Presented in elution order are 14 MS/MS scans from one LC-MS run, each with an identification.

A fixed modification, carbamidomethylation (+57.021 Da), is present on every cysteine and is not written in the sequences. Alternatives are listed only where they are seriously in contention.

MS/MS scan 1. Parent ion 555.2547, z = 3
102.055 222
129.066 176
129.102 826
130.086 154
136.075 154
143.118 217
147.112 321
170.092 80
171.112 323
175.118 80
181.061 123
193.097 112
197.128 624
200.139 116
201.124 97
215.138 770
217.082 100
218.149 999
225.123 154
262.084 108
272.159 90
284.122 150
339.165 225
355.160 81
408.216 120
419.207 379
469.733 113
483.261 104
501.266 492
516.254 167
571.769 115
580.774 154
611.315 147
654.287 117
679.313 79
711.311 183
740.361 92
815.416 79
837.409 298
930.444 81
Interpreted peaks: 147.112 (y(1)+), 218.149 (y(2)+), 501.266 (y(5)+), 815.416 (y(8)+), 408.216 (y(8)++), 930.444 (y(9)+), 516.254 (y(10)++), 580.774 (y(11)++), 654.287 (y(12)++), 711.311 (y(13)++), 129.102 (y(1)-H2O+), 130.086 (y(1)-NH3+), 200.139 (y(2)-H2O+), 201.124 (y(2)-NH3+), 483.261 (y(5)-H2O+), 571.769 (y(11)-H2O++), 679.313 (y(13)-CH4SO++), 225.123 (b(2)-H2O+), 339.165 (b(3)-H2O+), 102.055 (a(1)+), 215.138 (a(2)+), 217.082 (TD internal), 262.084 (NM(+15.99) internal), 284.122 (PAD internal), 355.160 (PADA internal)
Candidate sequences: {"EINM(+15.99)ETDGEKPADAK": "99%"}
PTMs: oxidation on M4
Theoretical neutral mass: 1662.7407 Da
Precursor error: +1.0 ppm
Share of listed intensity explained: 67%
Neutral mass: 1662.742 Da
Order not shown by the fragments: E1-I2, G8-K10, P11-D13
Probable co-eluting peptide: AVTPEATYTR (2+), giving 171.112 (b(2)+), 175.118 (y(1)+), 272.159 (b(3)+), 611.315 (y(5)+), 740.361 (y(6)+), 837.409 (y(7)+)

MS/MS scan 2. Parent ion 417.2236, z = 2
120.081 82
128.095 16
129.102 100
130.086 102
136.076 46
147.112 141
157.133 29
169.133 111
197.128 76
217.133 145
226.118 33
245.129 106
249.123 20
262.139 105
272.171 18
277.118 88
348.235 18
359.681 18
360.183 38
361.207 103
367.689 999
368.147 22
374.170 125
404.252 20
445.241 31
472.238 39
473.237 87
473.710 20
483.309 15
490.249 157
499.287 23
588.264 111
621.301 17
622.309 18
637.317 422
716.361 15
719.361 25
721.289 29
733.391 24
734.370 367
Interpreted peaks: 147.112 (y(1)+), 262.139 (y(2)+), 361.207 (y(3)+), 490.249 (y(4)+), 637.317 (y(5)+), 734.370 (y(6)+), 367.689 (y(6)++), 197.128 (b(2)+), 473.237 (b(4)+), 129.102 (y(1)-H2O+), 130.086 (y(1)-NH3+), 472.238 (y(4)-H2O+), 716.361 (y(6)-H2O+), 169.133 (a(2)+), 445.241 (a(4)+), 217.133 (PF-CO internal), 245.129 (PF internal), 249.123 (FE-CO internal), 277.118 (FE internal), 374.170 (PFE internal), 588.264 (PFEVD internal), 120.081 (imm(F))
Candidate sequences: {"VPFEVDK": "99%"}
PTMs: none
Theoretical neutral mass: 832.4331 Da
Precursor error: -0.5 ppm
Share of listed intensity explained: 89%
Neutral mass: 832.433 Da
Order not shown by the fragments: none

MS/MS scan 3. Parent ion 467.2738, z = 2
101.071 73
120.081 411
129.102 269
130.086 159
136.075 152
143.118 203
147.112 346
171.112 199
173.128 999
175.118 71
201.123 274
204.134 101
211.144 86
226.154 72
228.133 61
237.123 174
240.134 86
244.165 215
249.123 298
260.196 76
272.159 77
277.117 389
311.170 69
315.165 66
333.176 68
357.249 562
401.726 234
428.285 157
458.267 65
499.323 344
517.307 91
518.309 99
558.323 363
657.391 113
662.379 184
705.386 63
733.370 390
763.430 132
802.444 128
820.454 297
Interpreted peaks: 147.112 (y(1)+), 260.196 (y(2)+), 357.249 (y(3)+), 428.285 (y(4)+), 499.323 (y(5)+), 662.379 (y(6)+), 763.430 (y(7)+), 820.454 (y(8)+), 171.112 (b(2)+), 272.159 (b(3)+), 129.102 (y(1)-H2O+), 130.086 (y(1)-NH3+), 802.444 (y(8)-H2O+), 401.726 (y(8)-H2O++), 143.118 (a(2)+), 244.165 (a(3)+), 458.267 (prec-H2O++), 211.144 (PL internal), 240.134 (AAP internal), 136.075 (imm(Y))
Candidate sequences: {"LGTYAAPLK": "99%"}
PTMs: none
Theoretical neutral mass: 932.5331 Da
Precursor error: -0.1 ppm
Share of listed intensity explained: 48%
Neutral mass: 932.533 Da
Order not shown by the fragments: none

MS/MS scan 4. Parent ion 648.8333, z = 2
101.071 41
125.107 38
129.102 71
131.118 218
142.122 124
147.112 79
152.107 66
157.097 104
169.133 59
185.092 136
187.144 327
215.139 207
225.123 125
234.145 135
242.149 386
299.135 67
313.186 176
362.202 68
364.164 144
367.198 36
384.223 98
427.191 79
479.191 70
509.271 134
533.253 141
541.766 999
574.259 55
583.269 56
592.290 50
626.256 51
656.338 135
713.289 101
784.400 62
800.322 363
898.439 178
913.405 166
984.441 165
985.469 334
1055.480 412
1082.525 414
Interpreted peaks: 147.112 (y(1)+), 234.145 (y(2)+), 362.202 (y(3)+), 509.271 (y(4)+), 656.338 (y(5)+), 784.400 (y(6)+), 898.439 (y(7)+), 985.469 (y(8)+), 1082.525 (y(9)+), 541.766 (y(9)++), 592.290 (y(10)++), 215.139 (b(2)+), 129.102 (y(1)-H2O+), 533.253 (y(9)-NH3++), 187.144 (a(2)+), 157.097 (PS-CO internal), 185.092 (PS internal), 299.135 (PSN internal), 427.191 (PSNQ internal), 574.259 (PSNQF internal), 101.071 (imm(Q))
Candidate sequences: {"LTPSNQFFQSK": "99%"}
PTMs: none
Theoretical neutral mass: 1295.6510 Da
Precursor error: +0.8 ppm
Share of listed intensity explained: 57%
Neutral mass: 1295.652 Da
Order not shown by the fragments: none
Probable co-eluting peptide: LQAAISSFDCGK (2+), giving 242.149 (b(2)+), 313.186 (b(3)+), 364.164 (y(3)+), 384.223 (b(4)+), 479.191 (y(4)+), 626.256 (y(5)+), 713.289 (y(6)+), 800.322 (y(7)+), 913.405 (y(8)+), 984.441 (y(9)+), 1055.480 (y(10)+)

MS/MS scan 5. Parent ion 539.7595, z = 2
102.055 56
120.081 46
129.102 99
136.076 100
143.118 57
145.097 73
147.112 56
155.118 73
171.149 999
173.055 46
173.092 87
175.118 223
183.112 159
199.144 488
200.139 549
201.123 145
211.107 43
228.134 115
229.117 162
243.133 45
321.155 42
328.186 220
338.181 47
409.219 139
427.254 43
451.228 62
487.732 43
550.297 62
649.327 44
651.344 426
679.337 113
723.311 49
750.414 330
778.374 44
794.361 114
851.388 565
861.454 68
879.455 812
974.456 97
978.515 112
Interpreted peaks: 175.118 (y(1)+), 451.228 (y(3)+), 550.297 (y(4)+), 679.337 (y(5)+), 794.361 (y(6)+), 851.388 (y(7)+), 228.134 (b(2)+), 211.107 (b(2)-NH3+), 200.139 (a(2)+), 102.055 (imm(E)), 120.081 (imm(F))
Candidate sequences: {"NLGDEVFER": "99%"}
PTMs: none
Theoretical neutral mass: 1077.5091 Da
Precursor error: -4.3 ppm
Share of listed intensity explained: 28%
Neutral mass: 1077.504 Da
Order not shown by the fragments: N1-L2, F7-E8
Probable co-eluting peptide: VVEVIEAYR (2+), giving 199.144 (b(2)+), 328.186 (b(3)+), 338.181 (y(2)+), 409.219 (y(3)+), 427.254 (b(4)+), 651.344 (y(5)+), 750.414 (y(6)+), 879.455 (y(7)+)

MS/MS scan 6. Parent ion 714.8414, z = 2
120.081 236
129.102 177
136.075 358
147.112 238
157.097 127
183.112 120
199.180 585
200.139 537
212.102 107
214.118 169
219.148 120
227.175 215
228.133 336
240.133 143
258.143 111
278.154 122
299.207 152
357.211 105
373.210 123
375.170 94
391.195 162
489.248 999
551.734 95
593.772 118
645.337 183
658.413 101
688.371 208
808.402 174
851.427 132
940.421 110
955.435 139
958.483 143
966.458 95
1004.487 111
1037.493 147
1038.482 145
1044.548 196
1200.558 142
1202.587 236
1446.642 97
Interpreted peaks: 147.112 (y(1)+), 278.154 (y(2)+), 489.248 (y(4)+), 645.337 (y(6)+), 808.402 (y(7)+), 955.435 (y(8)+), 551.734 (y(9)++), 157.097 (b(2)+), 214.118 (b(3)+), 940.421 (b(9)+), 375.170 (y(3)-NH3+), 129.102 (a(2)+), 228.133 (GGL internal), 136.075 (imm(Y))
Candidate sequences: {"VGGLM(+15.99)M(+15.99)YGVPNMK": "99%"}
PTMs: oxidation on M5 and oxidation on M6
Theoretical neutral mass: 1427.6611 Da
Precursor error: +5.0 ppm
Share of listed intensity explained: 42%
Neutral mass: 1427.668 Da
Order not shown by the fragments: V1-G2, G8-V9, P10-N11

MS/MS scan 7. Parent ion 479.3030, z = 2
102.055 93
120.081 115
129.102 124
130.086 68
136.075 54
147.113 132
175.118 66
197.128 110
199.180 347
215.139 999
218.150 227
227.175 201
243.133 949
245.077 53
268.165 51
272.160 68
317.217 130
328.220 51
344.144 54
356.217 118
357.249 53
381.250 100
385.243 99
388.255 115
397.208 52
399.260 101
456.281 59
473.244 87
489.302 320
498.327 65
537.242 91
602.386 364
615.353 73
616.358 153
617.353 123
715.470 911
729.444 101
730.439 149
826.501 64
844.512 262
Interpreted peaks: 147.113 (y(1)+), 218.150 (y(2)+), 317.217 (y(3)+), 388.255 (y(4)+), 489.302 (y(5)+), 602.386 (y(6)+), 715.470 (y(7)+), 844.512 (y(8)+), 243.133 (b(2)+), 356.217 (b(3)+), 129.102 (y(1)-H2O+), 130.086 (y(1)-NH3+), 826.501 (y(8)-H2O+), 215.139 (a(2)+), 328.220 (a(3)+), 199.180 (LL-CO internal), 227.175 (LL internal), 272.160 (TAV internal), 385.243 (LTAV internal), 399.260 (LLTA internal), 102.055 (imm(E))
Candidate sequences: {"LELLTAVAK": "99%"}
PTMs: none
Theoretical neutral mass: 956.5906 Da
Precursor error: +0.8 ppm
Share of listed intensity explained: 78%
Neutral mass: 956.591 Da
Order not shown by the fragments: none

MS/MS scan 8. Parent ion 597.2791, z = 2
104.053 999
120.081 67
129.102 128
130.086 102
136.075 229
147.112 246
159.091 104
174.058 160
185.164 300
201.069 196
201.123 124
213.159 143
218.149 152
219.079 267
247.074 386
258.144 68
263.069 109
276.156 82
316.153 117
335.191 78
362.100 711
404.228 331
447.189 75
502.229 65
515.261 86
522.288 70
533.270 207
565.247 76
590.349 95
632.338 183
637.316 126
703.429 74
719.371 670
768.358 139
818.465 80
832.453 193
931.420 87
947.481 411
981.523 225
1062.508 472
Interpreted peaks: 147.112 (y(1)+), 218.149 (y(2)+), 404.228 (y(3)+), 533.270 (y(4)+), 632.338 (y(5)+), 719.371 (y(6)+), 832.453 (y(7)+), 947.481 (y(8)+), 1062.508 (y(9)+), 247.074 (b(2)+), 362.100 (b(3)+), 129.102 (y(1)-H2O+), 130.086 (y(1)-NH3+), 201.123 (y(2)-NH3+), 515.261 (y(4)-H2O+), 219.079 (a(2)+), 502.229 (SVEW internal), 104.053 (imm(M)), 159.091 (imm(W))
Candidate sequences: {"MDDLSVEWAK": "99%"}
PTMs: none
Theoretical neutral mass: 1192.5434 Da
Precursor error: +0.2 ppm
Share of listed intensity explained: 69%
Neutral mass: 1192.544 Da
Order not shown by the fragments: none
Probable co-eluting peptide: M(+15.99)DYMDFVEK (2+), giving 263.069 (b(2)+), 276.156 (y(2)+), 522.288 (y(4)+), 637.316 (y(5)+), 768.358 (y(6)+), 931.420 (y(7)+)

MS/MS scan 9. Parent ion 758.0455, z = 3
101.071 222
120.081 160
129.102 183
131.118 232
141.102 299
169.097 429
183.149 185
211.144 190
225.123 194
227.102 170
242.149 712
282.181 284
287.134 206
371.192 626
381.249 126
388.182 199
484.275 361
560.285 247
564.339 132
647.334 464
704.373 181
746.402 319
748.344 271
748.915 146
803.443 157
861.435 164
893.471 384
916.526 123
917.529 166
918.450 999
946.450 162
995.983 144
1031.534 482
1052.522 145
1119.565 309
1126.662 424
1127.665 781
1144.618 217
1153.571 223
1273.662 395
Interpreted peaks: 647.334 (y(6)+), 746.402 (y(7)+), 893.471 (y(8)+), 1119.565 (y(10)+), 560.285 (y(10)++), 946.450 (y(17)++), 995.983 (y(18)++), 1052.522 (y(19)++), 169.097 (b(2)+), 282.181 (b(3)+), 381.249 (b(4)+), 1153.571 (b(11)+), 129.102 (y(1)-H2O+), 141.102 (a(2)+), 101.071 (imm(Q)), 120.081 (imm(F))
Candidate sequences: {"APLVEGVKDEDPEFVAQATEK": "90%"}
PTMs: none
Theoretical neutral mass: 2271.1271 Da
Precursor error: -5.4 ppm
Share of listed intensity explained: 35%
Neutral mass: 2271.115 Da
Order not shown by the fragments: A1-P2, E5-D11, P12-E13, A16-K21

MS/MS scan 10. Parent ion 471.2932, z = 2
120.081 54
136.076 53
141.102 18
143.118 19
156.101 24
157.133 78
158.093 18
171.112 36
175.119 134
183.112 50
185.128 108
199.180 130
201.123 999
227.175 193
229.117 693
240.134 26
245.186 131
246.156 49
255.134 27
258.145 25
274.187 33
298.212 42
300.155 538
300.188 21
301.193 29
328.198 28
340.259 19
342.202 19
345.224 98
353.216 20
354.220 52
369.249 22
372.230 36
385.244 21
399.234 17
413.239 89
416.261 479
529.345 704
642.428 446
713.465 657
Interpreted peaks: 175.119 (y(1)+), 246.156 (y(2)+), 345.224 (y(3)+), 416.261 (y(4)+), 529.345 (y(5)+), 642.428 (y(6)+), 713.465 (y(7)+), 229.117 (b(2)+), 300.155 (b(3)+), 413.239 (b(4)+), 158.093 (y(1)-NH3+), 328.198 (y(3)-NH3+), 399.234 (y(4)-NH3+), 201.123 (a(2)+), 385.244 (a(4)+), 143.118 (AV-CO internal), 157.133 (LA-CO internal), 171.112 (AV internal), 185.128 (LA internal), 199.180 (LL-CO internal), 227.175 (LL internal), 298.212 (LAL internal), 369.249 (ALLA internal)
Candidate sequences: {"DLALLAVAR": "99%"}
PTMs: none
Theoretical neutral mass: 940.5706 Da
Precursor error: +1.4 ppm
Share of listed intensity explained: 90%
Neutral mass: 940.572 Da
Order not shown by the fragments: D1-L2

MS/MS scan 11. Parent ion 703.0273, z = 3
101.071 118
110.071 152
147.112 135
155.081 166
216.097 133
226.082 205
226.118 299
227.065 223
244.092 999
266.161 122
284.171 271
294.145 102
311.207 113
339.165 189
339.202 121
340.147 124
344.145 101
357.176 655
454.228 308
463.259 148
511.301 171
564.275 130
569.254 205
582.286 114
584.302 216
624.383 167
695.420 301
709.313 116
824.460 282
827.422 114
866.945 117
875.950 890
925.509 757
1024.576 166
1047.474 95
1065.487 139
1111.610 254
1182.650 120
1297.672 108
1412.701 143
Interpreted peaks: 147.112 (y(1)+), 284.171 (y(2)+), 511.301 (y(4)+), 624.383 (y(5)+), 695.420 (y(6)+), 824.460 (y(7)+), 925.509 (y(8)+), 463.259 (y(8)++), 1024.576 (y(9)+), 1111.610 (y(10)+), 1182.650 (y(11)+), 1297.672 (y(12)+), 1412.701 (y(13)+), 827.422 (y(16)++), 875.950 (y(17)++), 584.302 (y(17)+++), 244.092 (b(2)+), 357.176 (b(3)+), 454.228 (b(4)+), 582.286 (b(6)+), 266.161 (y(2)-H2O+), 866.945 (y(17)-H2O++), 226.082 (b(2)-H2O+), 227.065 (b(2)-NH3+), 339.165 (b(3)-H2O+), 340.147 (b(3)-NH3+), 564.275 (b(6)-H2O+), 1065.487 (b(11)-H2O+), 101.071 (a(1)+), 216.097 (a(2)+), 155.081 (PG internal), 226.118 (PGA internal), 339.202 (LPGA internal), 344.145 (LDD internal), 569.254 (PGALDD internal), 110.071 (imm(H))
Candidate sequences: {"QDLPGALDDASVTEALNLHK": "99%"}
PTMs: none
Theoretical neutral mass: 2106.0593 Da
Precursor error: +0.4 ppm
Share of listed intensity explained: 95%
Neutral mass: 2106.060 Da
Order not shown by the fragments: Q1-D2, G5-A6, N17-L18

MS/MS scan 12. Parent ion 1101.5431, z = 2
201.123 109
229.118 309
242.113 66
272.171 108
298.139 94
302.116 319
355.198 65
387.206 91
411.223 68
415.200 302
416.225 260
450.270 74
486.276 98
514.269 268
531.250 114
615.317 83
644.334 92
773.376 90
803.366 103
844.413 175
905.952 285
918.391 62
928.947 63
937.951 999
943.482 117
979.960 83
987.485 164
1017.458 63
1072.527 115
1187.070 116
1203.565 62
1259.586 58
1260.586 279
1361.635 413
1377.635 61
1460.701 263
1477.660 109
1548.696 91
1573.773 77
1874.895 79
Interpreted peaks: 272.171 (y(2)+), 416.225 (y(4)+), 531.250 (y(5)+), 644.334 (y(6)+), 773.376 (y(7)+), 844.413 (y(8)+), 943.482 (y(9)+), 1072.527 (y(10)+), 1203.565 (y(11)+), 1260.586 (y(12)+), 1361.635 (y(13)+), 1460.701 (y(14)+), 1573.773 (y(15)+), 1874.895 (y(18)+), 937.951 (y(18)++), 987.485 (y(19)++), 229.118 (b(2)+), 1259.586 (b(12)+), 905.952 (y(18)-CH4SO++), 928.947 (y(18)-H2O++), 201.123 (a(2)+), 242.113 (GSP internal), 302.116 (PGM(+15.99) internal), 415.200 (PGM(+15.99)I internal), 514.269 (PGM(+15.99)IV internal), 615.317 (PGM(+15.99)IVT internal)
Candidate sequences: {"EVVPGM(+15.99)IVTGMEVAEIDGSPR": "99%"}
PTMs: oxidation on M6
Theoretical neutral mass: 2201.0708 Da
Precursor error: +0.4 ppm
Share of listed intensity explained: 82%
Neutral mass: 2201.072 Da
Order not shown by the fragments: E1-V2, P4-M6, G18-S19, P20-R21
Probable co-eluting peptide: LMPEAIASMEIVDGEGGPGSSR (2+), giving 803.366 (y(9)+), 918.391 (y(10)+), 1017.458 (y(11)+), 1477.660 (y(15)+), 1548.696 (y(16)+)

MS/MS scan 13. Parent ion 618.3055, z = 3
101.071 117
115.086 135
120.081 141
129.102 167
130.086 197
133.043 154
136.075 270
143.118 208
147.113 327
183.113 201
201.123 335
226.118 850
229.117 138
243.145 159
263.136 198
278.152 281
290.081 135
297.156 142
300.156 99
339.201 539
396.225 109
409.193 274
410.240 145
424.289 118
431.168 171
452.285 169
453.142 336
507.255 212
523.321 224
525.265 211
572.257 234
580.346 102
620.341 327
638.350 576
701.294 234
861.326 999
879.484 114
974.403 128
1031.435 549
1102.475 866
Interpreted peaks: 147.113 (y(1)+), 278.152 (y(2)+), 409.193 (y(3)+), 572.257 (y(4)+), 701.294 (y(5)+), 861.326 (y(6)+), 431.168 (y(6)++), 974.403 (y(7)+), 1031.435 (y(8)+), 1102.475 (y(9)+), 229.117 (b(2)+), 300.156 (b(3)+), 525.265 (b(5)+), 638.350 (b(6)+), 879.484 (b(9)+), 129.102 (y(1)-H2O+), 130.086 (y(1)-NH3+), 507.255 (b(5)-H2O+), 620.341 (b(6)-H2O+), 201.123 (a(2)+), 226.118 (PQ internal), 290.081 (CE internal), 297.156 (APQ internal), 339.201 (PQL internal), 396.225 (VAPQ internal), 410.240 (APQL internal), 452.285 (PQLI internal), 453.142 (CEY internal), 523.321 (PQLIA internal), 580.346 (PQLIAG internal), 101.071 (imm(Q)), 133.043 (imm(C(cam))), 136.075 (imm(Y))
Candidate sequences: {"EVAPQLIAGICEYMMK": "99%"}
PTMs: only the fixed ones
Theoretical neutral mass: 1851.8933 Da
Precursor error: +0.7 ppm
Share of listed intensity explained: 89%
Neutral mass: 1851.895 Da
Order not shown by the fragments: E1-V2, P4-Q5

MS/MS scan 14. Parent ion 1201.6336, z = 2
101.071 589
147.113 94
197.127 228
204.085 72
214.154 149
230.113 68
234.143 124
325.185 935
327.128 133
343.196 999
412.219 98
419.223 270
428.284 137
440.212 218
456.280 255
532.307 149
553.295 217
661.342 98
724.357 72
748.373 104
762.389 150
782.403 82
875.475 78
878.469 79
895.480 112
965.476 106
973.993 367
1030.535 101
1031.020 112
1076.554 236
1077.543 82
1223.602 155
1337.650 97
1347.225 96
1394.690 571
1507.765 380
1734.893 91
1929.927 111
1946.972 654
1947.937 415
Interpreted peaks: 147.113 (y(1)+), 234.143 (y(2)+), 419.223 (y(4)+), 532.307 (y(5)+), 661.342 (y(6)+), 762.389 (y(7)+), 875.475 (y(8)+), 1076.554 (y(10)+), 1337.650 (y(12)+), 1394.690 (y(13)+), 1507.765 (y(14)+), 1734.893 (y(16)+), 1946.972 (y(18)+), 973.993 (y(18)++), 1030.535 (y(19)++), 343.196 (b(3)+), 456.280 (b(4)+), 782.403 (b(7)+), 895.480 (b(8)+), 1929.927 (y(18)-NH3+), 965.476 (y(18)-NH3++), 197.127 (b(2)-H2O+), 325.185 (b(3)-H2O+), 878.469 (b(8)-NH3+), 428.284 (a(4)+), 230.113 (TQ internal), 327.128 (PDN internal), 440.212 (IPDN internal), 553.295 (PDNIL internal), 101.071 (imm(Q))
Candidate sequences: {"LTQIPDNILGNFSNLTELNASK": "99%"}
PTMs: none
Theoretical neutral mass: 2401.2489 Da
Precursor error: +1.6 ppm
Share of listed intensity explained: 85%
Neutral mass: 2401.253 Da
Order not shown by the fragments: L1-Q3, P5-D6, N11-F12, S13-N14, N19-A20

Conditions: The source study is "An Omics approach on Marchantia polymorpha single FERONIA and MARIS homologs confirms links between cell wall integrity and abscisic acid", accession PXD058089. The biological source of the sample is Marchantia polymorpha. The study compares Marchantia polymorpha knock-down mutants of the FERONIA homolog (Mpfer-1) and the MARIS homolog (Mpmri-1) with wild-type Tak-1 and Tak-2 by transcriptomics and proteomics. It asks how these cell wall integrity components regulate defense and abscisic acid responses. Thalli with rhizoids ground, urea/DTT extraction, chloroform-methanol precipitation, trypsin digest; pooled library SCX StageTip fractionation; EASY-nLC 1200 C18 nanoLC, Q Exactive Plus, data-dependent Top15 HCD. Recorded for this sample: run type: fraction series; material: thallus with rhizoids; pooled conditions: Tak-1, Tak-2, Mpfer-1, Mpmri-1; extract: strong cation exchange fractionation; fraction: SCX fraction 5. The proteins underwent trypsin digestion. The instrument in this experiment was Q Exactive Plus; ions were fragmented by HCD.